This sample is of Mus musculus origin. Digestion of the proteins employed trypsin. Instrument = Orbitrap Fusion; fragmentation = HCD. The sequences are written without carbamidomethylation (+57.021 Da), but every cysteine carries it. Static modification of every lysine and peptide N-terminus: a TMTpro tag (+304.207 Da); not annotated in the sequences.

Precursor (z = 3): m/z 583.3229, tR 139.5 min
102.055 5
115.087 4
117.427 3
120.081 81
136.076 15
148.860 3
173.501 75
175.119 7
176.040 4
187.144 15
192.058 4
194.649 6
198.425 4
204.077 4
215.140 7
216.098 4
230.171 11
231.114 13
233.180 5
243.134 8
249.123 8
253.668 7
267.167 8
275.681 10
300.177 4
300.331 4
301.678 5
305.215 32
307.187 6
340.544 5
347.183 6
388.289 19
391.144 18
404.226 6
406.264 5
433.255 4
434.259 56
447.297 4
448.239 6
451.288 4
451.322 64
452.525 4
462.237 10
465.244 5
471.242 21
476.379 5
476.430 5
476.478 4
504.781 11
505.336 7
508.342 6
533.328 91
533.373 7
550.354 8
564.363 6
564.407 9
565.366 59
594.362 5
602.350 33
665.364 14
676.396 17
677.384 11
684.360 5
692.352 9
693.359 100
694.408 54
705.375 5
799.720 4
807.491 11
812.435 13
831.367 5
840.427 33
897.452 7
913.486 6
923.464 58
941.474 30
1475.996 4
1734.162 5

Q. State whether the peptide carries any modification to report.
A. No, there is none to report.

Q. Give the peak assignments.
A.
y1	451.322
y2	565.366
y3	694.408
y4	807.491
b1	434.259
b2	533.328
b3	693.359
b4	840.427
b5	941.474
y3-H2O	676.396
y3-NH3	677.384
b5-H2O	923.464
a1	406.264
a2	505.336
a3	665.364
a4	812.435
a5	913.486
internal TI-CO	187.144
internal TI	215.140
internal FT-H2O	231.114
internal IE	243.134
internal FT	249.123
imm(E)	102.055
imm(F)	120.081
tag ion	305.215

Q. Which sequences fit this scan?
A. EVCFTIENK
Confidence: confident